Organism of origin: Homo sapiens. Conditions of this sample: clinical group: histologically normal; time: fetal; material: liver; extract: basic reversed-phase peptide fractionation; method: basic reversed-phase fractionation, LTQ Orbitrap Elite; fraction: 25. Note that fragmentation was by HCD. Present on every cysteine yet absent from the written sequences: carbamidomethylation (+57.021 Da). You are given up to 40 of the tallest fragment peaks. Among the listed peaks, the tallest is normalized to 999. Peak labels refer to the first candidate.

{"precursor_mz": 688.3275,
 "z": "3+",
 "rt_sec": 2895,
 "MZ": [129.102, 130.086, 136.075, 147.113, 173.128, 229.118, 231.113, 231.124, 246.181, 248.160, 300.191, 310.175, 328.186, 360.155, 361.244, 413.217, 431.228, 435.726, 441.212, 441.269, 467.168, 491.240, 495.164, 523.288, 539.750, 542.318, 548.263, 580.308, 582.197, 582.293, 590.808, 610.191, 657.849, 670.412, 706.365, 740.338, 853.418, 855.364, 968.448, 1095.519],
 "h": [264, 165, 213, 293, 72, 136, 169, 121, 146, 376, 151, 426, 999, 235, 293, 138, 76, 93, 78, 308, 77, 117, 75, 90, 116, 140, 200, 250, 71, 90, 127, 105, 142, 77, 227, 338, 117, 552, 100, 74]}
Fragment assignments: {"y1": 147.113, "y2": 246.181, "y5": 523.288, "y6": 580.308, "y7": 740.338, "y8": 855.364, "y9": 968.448, "b3": 360.155, "b7": 853.418, "b8++": 491.240, "b9": 1095.519, "b9++": 548.263, "y1-H2O": 129.102, "y1-NH3": 130.086, "b4-H2O": 441.212, "b6-H2O": 706.365, "b9-NH3++": 539.750, "a2": 231.113, "internal-ID": 229.118, "imm(Y)": 136.075}
Peptide: [Gln->pyro-Glu]-QFTVKHEQNIDCGGGYVK (firm)
Modified residues: cyclisation to pyroglutamate on the N-terminus
Precursor error: +1.4 ppm
Share of listed intensity explained: 50%
Organism: Homo sapiens
Observed mass: 2061.961 Da
Order taken from the database: Q1-T3, V4-E7, G14-Y16